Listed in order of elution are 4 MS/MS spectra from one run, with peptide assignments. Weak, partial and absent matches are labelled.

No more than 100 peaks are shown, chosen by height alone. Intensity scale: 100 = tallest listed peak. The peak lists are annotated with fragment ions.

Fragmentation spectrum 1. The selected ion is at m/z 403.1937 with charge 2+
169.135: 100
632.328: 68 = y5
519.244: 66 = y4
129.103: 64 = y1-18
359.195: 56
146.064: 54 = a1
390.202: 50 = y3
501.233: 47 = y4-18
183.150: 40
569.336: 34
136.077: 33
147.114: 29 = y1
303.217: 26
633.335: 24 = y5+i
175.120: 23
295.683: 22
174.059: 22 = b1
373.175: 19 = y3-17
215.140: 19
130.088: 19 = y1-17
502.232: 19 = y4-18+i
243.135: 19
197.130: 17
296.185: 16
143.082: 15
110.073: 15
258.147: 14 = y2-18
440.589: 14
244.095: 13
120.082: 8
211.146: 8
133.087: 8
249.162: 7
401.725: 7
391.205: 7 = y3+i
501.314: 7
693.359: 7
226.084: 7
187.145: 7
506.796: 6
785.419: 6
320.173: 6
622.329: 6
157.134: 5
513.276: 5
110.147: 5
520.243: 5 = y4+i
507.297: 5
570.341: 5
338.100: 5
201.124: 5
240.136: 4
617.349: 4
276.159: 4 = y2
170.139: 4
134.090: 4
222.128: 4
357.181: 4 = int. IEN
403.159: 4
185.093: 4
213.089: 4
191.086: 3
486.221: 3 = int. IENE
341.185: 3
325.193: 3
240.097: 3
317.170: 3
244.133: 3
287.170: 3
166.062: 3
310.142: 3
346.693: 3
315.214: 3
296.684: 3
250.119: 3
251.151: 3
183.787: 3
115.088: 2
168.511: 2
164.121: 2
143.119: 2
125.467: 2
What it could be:
  (ac)-MIENEK	50%
  (ac)-MLENEK	50%
Measured neutral mass: 804.373 Da

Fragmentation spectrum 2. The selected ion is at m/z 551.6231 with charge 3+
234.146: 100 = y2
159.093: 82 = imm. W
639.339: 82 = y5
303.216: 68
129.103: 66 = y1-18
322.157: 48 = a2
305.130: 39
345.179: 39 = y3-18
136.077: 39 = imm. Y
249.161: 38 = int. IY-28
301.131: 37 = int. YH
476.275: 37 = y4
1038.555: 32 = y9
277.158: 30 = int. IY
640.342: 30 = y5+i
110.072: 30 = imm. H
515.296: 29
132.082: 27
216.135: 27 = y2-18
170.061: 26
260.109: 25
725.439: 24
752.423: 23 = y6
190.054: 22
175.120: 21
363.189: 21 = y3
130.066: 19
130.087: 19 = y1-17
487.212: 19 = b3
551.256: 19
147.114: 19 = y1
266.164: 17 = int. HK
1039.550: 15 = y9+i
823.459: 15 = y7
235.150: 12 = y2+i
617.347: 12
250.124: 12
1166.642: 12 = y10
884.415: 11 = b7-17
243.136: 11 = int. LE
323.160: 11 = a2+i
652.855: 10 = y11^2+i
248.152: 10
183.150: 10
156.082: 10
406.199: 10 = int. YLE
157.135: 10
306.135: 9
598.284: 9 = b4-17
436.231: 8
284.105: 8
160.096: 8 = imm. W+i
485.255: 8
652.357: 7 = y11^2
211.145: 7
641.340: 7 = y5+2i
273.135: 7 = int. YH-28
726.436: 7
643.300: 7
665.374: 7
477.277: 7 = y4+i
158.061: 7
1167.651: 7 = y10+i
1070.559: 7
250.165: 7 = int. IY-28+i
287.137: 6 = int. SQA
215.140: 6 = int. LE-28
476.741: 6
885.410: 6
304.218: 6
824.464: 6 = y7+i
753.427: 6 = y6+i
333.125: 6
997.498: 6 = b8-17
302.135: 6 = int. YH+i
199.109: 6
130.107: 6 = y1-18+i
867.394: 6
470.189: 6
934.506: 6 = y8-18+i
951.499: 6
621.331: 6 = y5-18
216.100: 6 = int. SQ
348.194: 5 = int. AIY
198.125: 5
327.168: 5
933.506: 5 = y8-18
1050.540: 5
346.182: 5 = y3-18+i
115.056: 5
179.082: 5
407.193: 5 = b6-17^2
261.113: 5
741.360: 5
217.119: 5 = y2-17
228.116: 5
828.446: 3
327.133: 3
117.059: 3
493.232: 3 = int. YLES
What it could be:
  WYHKSQAIYLESK	99%
Formula: C78H113N19O21
Mass error: +7.0 ppm
Protein match: Sin3 histone deacetylase corepressor complex component SDS3 (SUDS3, Q9H7L9)
Measured neutral mass: 1651.847 Da
Order taken from the database: W1-Y2, S5-Q6

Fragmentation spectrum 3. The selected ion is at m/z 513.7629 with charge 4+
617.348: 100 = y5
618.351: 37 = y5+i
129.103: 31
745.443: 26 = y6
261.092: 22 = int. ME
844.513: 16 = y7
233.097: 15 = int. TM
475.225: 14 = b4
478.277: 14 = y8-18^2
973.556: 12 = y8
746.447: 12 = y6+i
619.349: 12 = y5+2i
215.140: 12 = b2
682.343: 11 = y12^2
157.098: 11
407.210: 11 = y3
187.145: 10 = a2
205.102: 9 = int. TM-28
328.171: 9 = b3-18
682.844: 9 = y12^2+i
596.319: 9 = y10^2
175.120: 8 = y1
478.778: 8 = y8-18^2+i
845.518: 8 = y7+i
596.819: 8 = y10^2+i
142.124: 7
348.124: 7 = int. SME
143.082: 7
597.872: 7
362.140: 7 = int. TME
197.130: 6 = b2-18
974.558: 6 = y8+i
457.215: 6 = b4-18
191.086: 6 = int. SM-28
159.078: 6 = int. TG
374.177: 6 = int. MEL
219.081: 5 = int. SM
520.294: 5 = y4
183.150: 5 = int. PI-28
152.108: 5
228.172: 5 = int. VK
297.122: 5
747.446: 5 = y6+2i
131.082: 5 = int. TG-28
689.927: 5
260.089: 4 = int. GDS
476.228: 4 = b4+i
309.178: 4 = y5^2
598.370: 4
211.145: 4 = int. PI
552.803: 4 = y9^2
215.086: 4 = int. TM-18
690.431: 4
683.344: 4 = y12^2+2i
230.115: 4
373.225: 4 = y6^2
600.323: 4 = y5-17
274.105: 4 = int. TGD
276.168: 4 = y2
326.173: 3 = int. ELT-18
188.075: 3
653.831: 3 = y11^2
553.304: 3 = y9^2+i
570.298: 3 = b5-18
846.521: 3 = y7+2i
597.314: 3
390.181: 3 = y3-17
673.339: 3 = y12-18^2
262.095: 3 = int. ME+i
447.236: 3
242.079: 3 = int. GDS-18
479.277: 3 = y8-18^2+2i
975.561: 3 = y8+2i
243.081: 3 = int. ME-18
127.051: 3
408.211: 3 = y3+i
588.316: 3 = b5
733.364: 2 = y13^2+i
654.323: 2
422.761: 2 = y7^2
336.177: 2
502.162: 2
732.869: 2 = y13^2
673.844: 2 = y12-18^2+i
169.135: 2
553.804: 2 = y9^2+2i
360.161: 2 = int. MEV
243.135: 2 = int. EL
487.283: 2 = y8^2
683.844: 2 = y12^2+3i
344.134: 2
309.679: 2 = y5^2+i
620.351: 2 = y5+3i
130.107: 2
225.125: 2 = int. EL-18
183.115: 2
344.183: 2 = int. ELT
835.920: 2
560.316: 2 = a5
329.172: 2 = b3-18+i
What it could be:
  LTMELTGDSMEVKPIMTR	99%
Formula: C86H150N22O29S3
Mass error: +6.0 ppm
Protein match: Sin3 histone deacetylase corepressor complex component SDS3 (SUDS3, Q9H7L9)
Measured neutral mass: 2051.022 Da
Order taken from the database: L1-T2, M3-E4

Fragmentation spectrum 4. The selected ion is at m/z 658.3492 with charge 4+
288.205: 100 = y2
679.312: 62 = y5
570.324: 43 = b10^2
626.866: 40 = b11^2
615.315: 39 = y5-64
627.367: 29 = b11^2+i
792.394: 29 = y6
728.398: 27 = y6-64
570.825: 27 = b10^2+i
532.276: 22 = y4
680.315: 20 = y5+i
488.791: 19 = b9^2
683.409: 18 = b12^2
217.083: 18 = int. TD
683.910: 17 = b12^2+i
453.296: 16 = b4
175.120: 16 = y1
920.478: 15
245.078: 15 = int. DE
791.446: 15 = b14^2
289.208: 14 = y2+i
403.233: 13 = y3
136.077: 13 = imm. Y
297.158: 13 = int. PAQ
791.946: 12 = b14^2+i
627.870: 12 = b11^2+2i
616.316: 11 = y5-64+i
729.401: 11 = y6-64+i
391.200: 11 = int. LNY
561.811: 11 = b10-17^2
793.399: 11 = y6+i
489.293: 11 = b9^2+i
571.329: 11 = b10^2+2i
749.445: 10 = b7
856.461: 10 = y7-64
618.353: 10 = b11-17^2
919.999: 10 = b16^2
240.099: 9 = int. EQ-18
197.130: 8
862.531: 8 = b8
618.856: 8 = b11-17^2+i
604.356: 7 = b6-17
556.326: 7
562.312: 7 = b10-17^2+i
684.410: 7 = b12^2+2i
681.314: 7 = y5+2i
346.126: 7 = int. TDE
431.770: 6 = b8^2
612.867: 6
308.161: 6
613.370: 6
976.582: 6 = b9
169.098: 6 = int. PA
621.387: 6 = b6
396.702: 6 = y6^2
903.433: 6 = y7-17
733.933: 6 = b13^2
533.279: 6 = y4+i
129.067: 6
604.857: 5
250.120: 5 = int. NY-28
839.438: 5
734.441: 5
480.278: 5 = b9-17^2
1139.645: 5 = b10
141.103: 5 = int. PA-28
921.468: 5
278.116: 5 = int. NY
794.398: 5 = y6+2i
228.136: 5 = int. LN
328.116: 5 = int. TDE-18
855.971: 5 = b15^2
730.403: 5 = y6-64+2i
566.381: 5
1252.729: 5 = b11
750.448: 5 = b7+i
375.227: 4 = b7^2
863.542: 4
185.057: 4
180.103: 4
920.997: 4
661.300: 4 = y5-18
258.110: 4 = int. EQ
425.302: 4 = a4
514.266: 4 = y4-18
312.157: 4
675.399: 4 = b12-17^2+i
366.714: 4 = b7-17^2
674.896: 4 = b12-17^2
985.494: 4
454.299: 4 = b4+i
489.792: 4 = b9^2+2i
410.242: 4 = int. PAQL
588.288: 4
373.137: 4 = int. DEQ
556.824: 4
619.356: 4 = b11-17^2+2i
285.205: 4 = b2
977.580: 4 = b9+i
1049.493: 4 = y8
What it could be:
  RKPAPAQLNYLLTDEQIM(ox)EDLR	99%
Formula: C114H188N32O37S
Mass error: +5.4 ppm
Protein match: Sin3 histone deacetylase corepressor complex component SDS3 (SUDS3, Q9H7L9)
Measured neutral mass: 2629.368 Da
Order taken from the database: R1-K2, P3-A4, P5-A6

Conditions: Material from Homo sapiens was analysed. Enzymatic digestion was performed using trypsin. Acquired with HCD fragmentation.